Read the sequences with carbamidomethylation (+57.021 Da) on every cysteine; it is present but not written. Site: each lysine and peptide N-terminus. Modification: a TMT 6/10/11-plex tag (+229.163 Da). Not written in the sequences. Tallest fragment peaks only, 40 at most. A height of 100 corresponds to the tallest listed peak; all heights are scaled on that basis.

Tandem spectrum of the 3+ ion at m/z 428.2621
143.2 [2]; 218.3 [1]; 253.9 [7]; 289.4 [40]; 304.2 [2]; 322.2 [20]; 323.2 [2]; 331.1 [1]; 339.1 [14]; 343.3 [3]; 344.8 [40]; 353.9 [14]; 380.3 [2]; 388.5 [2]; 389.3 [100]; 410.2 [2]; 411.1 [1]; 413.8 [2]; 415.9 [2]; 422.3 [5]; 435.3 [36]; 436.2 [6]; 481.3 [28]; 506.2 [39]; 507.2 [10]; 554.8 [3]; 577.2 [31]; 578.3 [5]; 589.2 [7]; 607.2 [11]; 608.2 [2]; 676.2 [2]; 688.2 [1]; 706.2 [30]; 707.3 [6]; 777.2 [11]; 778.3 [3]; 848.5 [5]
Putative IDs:
- YLTVAAIFR, very strong, 99%
PTMs: only the fixed ones; Chemical formula: C59[13C]4H100N13[15N]O14; Theoretical neutral mass: 1281.7648 Da; Mass error: -0.3 ppm; Intensity explained: 91%; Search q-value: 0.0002; Residues the ladder does not order: Y1-T3
Peak annotations:
289.4: y5^2+
322.2: y2
339.1: y6^2+
344.8: b4-H2O^2+
353.9: b4^2+
389.3: y7^2+ or b5^2+
422.3: p-H2O^3+
435.3: y3
436.2: y3 isotope
481.3: b7^2+
506.2: y4 or b2
554.8: b8^2+
577.2: y5
578.3: y5 isotope
589.2: b3-H2O
607.2: b3
608.2: b3 isotope
706.2: b4
707.3: b4 isotope
777.2: y7 or b5
848.5: b6

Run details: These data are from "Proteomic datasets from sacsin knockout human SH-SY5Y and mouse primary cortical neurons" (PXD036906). The sample was prepared from Mus musculus. Cleavage enzyme: trypsin. Fragmentation = CID. Low-resolution MS/MS; allow 0.5 m/z on fragment masses.